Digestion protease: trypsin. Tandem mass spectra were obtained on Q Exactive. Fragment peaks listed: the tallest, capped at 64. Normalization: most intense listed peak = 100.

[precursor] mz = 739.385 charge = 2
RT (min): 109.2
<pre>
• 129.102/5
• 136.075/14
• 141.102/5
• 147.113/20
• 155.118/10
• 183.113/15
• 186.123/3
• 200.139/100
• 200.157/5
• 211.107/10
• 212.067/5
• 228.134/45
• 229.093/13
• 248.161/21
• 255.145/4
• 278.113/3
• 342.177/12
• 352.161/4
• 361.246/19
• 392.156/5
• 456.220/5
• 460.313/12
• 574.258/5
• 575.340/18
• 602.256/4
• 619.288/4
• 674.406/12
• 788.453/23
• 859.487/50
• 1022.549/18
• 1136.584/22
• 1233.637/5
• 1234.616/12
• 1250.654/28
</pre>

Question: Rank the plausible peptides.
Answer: NLNNYANVDVITK, probability 0.99

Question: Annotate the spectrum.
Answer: y1-H2O+ 129.10, immonium Y 136.08, y1+ 147.11, a2+ 200.14, b2-NH3+ 211.11, b2+ 228.13, int. NN 229.09, y2+ 248.16, int. NY 278.11, b3+ 342.18, y3+ 361.25, int. NNY 392.16, b4+ 456.22, y4+ 460.31, y5+ 575.34, b5-NH3+ 602.26, b5+ 619.29, y6+ 674.41, y7+ 788.45, y8+ 859.49, y9+ 1022.55, y10+ 1136.58

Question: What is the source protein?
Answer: Acetyl-coa carboxylase (ACC, B5YMF5, Thalassiosira pseudonana), residues 161 to 173.

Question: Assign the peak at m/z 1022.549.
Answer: The m/z 1022.549 peak is y9+, meaning the last 9 residues (YANVDVITK), charge 1+.